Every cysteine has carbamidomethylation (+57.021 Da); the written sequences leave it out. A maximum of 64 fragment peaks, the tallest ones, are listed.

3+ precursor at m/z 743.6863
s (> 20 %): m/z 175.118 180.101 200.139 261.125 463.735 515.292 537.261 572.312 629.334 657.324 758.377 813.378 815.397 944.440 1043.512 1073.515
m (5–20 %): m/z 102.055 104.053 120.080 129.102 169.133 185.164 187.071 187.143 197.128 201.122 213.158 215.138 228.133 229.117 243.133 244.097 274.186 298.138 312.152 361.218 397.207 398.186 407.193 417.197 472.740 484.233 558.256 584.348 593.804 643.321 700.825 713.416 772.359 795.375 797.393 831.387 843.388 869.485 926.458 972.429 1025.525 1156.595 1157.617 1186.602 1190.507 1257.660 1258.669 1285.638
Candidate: PVDMLSVSPLSMEANTESHGK - 90%
Formula: C93H153N25O34S2; Theoretical neutral mass: 2228.0453 Da; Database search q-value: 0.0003; Source protein: Alkaline/neutral invertase (AXG93_2528s2080, A0A176WNW2); Location: 2-22; Species: Marchantia polymorpha; Observed mass: 2228.037 Da
Fragment assignments:
772.359,y7
843.388,y8
972.429,y9
1190.507,y11
700.825,y13++
197.128,b2
312.152,b3
643.321,b6
926.458,b9
129.102,y1-H2O
169.133,a2
102.055,imm(E)
104.053,imm(M)
Likely interfering peptide: IM(+15.99)PEAVSSIEIVEGEGGPGSVR (3+, m/z 743.71): y1 175.118, b2 261.125, y2 274.186, y3 361.218, y5 515.292, b5 558.256, y6 572.312, y7 629.334, b6 657.324, y8 758.377, y9 815.397, b8 831.387, y10 944.440, y11 1043.512, b10 1073.515, y12 1156.595, b11 1186.602, y13 1285.638

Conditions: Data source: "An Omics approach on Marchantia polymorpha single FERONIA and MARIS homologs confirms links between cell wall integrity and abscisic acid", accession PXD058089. Sample origin: Marchantia polymorpha. Sample details: run type: fraction series; material: thallus with rhizoids; pooled conditions: Tak-1, Tak-2, Mpfer-1, Mpmri-1; extract: strong cation exchange fractionation; fraction: SCX fraction 6. Enzymatic digestion was performed using trypsin. Instrument and fragmentation method: Q Exactive Plus, HCD.